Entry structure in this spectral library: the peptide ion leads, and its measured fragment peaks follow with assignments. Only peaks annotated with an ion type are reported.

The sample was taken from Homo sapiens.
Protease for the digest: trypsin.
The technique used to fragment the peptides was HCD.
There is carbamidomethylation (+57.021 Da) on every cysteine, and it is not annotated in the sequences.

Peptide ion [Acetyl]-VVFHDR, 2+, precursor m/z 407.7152
```
110.072  114 = imm(H)
112.088  20 = imm(R-17)
114.092  253 = a1
120.082  341 = imm(F)
142.087  49 = b1
157.109  24 = y1-18
158.093  81 = y1-17
175.120  1000 = y1
219.150  185 = int(VF-28)
241.156  109 = b2
247.146  39 = int(VF)
253.095  92 = int(HD)
257.140  32 = int(FH-28)
273.121  58 = y2-17
285.134  169 = int(FH)
287.642  174 = y4^2
290.147  218 = y2
337.176  51 = y5^2
384.205  44 = int(VFH)
400.163  50 = int(FHD)
410.179  43 = y3-17
427.207  570 = y3
499.232  25 = int(VFHD)
557.251  47 = y4-17
574.275  810 = y4
656.317  31 = y5-17
673.346  429 = y5
```
Certainty: almost certain, 99%

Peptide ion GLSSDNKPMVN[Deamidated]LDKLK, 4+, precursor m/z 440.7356
```
129.102  599 = y1-18
130.086  101 = y1-17
143.118  1000 = a2
147.112  147 = y1
153.102  22 = b2-18
171.113  191 = b2
242.185  25 = y2-18
260.196  147 = y2
308.705  60 = y5^2
328.169  32 = int(PMV)
342.670  29 = b7-18^2
388.290  89 = y3
443.198  74 = int(PMVN[Deamidated])
470.294  23 = int(LDKL)
472.241  20 = int(N[Deamidated]LDK)
503.318  158 = y4
529.798  70 = y9^2
585.329  64 = y10-17^2
616.402  132 = y5
650.868  27 = y11^2
671.302  23 = int(PMVN[Deamidated]LD)
708.375  110 = y12^2
731.429  274 = y6
830.494  130 = y7
961.534  38 = y8
1040.579  25 = y9-18
1058.591  348 = y9
```
Certainty: almost certain, 99%

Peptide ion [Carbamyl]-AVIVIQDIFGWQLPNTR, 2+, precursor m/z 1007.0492
```
101.072  11 = imm(Q)
115.051  14 = b1
120.081  25 = imm(F)
175.119  71 = y1
185.165  32 = int(VI-28)
186.124  48 = a2
212.103  14 = int(PN)
213.160  62 = int(VI)
214.119  501 = b2
242.150  26 = int(IQ)
244.093  32 = int(QD)
276.167  33 = y2
299.208  100 = a3
312.228  19 = int(VIV)
313.151  13 = int(PNT)
326.244  11 = int(IVI)
327.203  1000 = b3
341.218  18 = int(VIQ)
357.177  69 = int(IQD)
373.184  16 = y3-17
390.210  20 = y3
426.271  980 = b4
456.245  85 = int(VIQD)
469.252  16 = y4-18
470.232  61 = y4-17
487.263  923 = y4
504.244  12 = int(QDIF)
519.235  10 = int(FGWQ)
539.356  352 = b5
583.320  18 = y5-17
600.347  319 = y5
667.416  28 = b6
710.397  14 = y6-18
711.382  27 = y6-17
728.406  234 = y6
782.442  150 = b7
895.526  63 = b8
914.486  178 = y7
954.485  16 = y8-17
971.507  366 = y8
1042.592  13 = b9
1099.618  15 = b10
1101.553  17 = y9-17
1118.576  306 = y9
1231.661  111 = y10
1285.696  12 = b11
1346.687  148 = y11
1456.733  14 = y12-18
1457.725  33 = y12-17
1474.747  127 = y12
1587.830  102 = y13
1686.896  33 = y14
```
Certainty: almost certain, 99%